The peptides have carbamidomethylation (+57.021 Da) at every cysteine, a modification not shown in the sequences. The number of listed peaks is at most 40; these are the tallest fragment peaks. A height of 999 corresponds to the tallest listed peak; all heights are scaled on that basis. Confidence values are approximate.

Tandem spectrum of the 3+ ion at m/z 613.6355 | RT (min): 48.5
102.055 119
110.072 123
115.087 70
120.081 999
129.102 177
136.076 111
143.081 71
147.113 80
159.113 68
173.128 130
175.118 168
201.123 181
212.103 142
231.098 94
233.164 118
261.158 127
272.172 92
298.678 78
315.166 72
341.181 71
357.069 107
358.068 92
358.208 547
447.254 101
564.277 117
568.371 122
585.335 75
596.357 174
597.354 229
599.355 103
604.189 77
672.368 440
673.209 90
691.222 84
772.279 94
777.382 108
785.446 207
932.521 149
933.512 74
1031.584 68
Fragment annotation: 102.055 a1 | 120.081 immonium F | 129.102 y1-H2O | 147.113 y1 | 173.128 internal IS-CO | 201.123 internal IS | 212.103 internal PN | 261.158 y2 | 315.166 internal ISN | 341.181 y3-NH3 | 358.208 y3 | 585.335 y5 | 604.189 b5-H2O | 672.368 y6 | 691.222 b6-H2O | 785.446 y7 | 932.521 y8 | 1031.584 y9
Ranked matches:
1. ESEEM(ox)SVVFISNLPNK	firm, 99%
PTMs: oxidation on M5 | Precursor error: +4.3 ppm | Explained intensity: 61% | Cleavages seen: 8 of 15 | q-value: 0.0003 | Measured neutral mass: 1837.885 Da

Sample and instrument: Species of origin: Mus musculus. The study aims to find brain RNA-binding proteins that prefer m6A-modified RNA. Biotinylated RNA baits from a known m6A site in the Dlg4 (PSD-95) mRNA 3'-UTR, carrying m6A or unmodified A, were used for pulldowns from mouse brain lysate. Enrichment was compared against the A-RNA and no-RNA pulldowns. The sample: material: brain lysate; extract: RNA pulldown eluate (biotin elution). Proteolysis was carried out with trypsin. The instrument used was Q Exactive HF.